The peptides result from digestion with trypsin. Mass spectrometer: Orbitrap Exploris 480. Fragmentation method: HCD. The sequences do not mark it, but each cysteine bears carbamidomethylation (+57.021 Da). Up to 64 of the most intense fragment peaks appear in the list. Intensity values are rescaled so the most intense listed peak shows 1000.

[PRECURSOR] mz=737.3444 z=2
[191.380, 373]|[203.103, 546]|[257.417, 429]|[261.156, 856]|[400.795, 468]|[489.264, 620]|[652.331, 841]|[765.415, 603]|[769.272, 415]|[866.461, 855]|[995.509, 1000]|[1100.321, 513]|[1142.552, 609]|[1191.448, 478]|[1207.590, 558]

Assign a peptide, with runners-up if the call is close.
1. TTEM(+15.99)ETIYDLGGK, probability 99%

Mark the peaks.
203.10 is b2, 261.16 is y3, 489.26 is y5, 652.33 is y6, 765.42 is y7, 866.46 is y8, 995.51 is y9, 1142.55 is y10, 1207.59 is y11-CH4SO

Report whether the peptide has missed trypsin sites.
No.

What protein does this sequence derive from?
RuvB-like helicase (RvY_03433-1, A0A1D1URU1, Ramazzottius varieornatus), residues 164 to 176 (other genes whose proteins hold it: 1).